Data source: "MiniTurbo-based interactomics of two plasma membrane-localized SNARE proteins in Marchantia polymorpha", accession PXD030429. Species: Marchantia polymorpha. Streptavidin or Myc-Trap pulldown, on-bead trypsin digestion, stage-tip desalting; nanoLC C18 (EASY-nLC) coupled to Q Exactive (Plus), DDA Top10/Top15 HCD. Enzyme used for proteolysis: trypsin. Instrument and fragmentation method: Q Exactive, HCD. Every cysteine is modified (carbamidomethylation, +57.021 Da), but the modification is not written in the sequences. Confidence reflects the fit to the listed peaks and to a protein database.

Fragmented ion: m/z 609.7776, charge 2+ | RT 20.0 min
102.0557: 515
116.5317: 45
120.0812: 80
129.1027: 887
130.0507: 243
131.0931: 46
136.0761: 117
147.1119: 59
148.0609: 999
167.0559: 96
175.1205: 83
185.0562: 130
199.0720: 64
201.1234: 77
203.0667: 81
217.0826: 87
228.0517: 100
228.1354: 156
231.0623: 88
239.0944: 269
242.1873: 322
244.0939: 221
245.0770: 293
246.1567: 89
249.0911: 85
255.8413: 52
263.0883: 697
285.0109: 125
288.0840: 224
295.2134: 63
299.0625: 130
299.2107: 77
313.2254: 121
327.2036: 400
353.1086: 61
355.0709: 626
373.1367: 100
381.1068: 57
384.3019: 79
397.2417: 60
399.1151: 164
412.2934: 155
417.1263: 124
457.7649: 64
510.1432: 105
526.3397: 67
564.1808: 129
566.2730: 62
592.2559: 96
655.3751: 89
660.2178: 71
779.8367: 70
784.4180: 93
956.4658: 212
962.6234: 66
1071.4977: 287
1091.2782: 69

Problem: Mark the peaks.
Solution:
- 148.0609: y(1)+ +E
- 263.0883: y(2)+ +D
- 564.1808: y(5)+ +EGD
- 242.1873: b(2)+ +LK
- 313.2254: b(3)+ +A
- 412.2934: b(4)+ +V
- 526.3397: b(5)+ +N
- 655.3751: b(6)+ +E
- 784.4180: b(7)+ +E
- 956.4658: b(9)+ +GD
- 1071.4977: b(10)+ +D
- 130.0507: y(1)-H2O+
- 245.0770: y(2)-H2O+
- 417.1263: y(4)-H2O+
- 295.2134: b(3)-H2O+
- 288.0840: GDD internal
- 299.2107: KAV internal
- 373.1367: NEE internal
- 102.0557: immonium E

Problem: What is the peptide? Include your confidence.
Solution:
1) LKAVNEEGDDE (almost certain, 99%)

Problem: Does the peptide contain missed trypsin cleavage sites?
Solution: n = 1; after K2.